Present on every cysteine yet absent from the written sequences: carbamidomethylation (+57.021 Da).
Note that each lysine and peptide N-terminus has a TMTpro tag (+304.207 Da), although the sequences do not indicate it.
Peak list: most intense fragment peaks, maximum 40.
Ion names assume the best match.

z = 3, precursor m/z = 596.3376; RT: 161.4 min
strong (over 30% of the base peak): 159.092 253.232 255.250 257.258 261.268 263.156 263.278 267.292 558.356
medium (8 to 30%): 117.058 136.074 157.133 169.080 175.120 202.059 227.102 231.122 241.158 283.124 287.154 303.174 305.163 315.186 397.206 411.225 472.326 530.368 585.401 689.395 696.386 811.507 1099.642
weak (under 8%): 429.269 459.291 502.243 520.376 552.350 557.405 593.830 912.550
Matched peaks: 159.092 is Imm-W | 175.120 is y1 | 411.225 is int. PELA | 459.291 is b2 | 472.326 is y4 | 530.368 is a3 | 558.356 is b3 | 585.401 is y5 | 689.395 is b4 | 811.507 is y7 | 912.550 is y8
Potential peptides:
#1 PGVMWTPELALLR, high
Theoretical neutral mass: 1786.0136 Da | Precursor mass error: -12.7 ppm | Explained intensity: 31% | Bonds covered: 8 of 12 | Protein match: Tetratricopeptide repeat protein 27 (Ttc27, A0A9J7GCC2) | Observed mass: 1785.991 Da | Residues whose order the peaks leave open: P1-G2, P7-E8, A10-L12

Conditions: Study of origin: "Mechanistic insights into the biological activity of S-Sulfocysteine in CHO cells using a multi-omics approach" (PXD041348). Taxon: Cricetulus griseus. The proteins were cleaved with trypsin. The instrument was timsTOF Pro.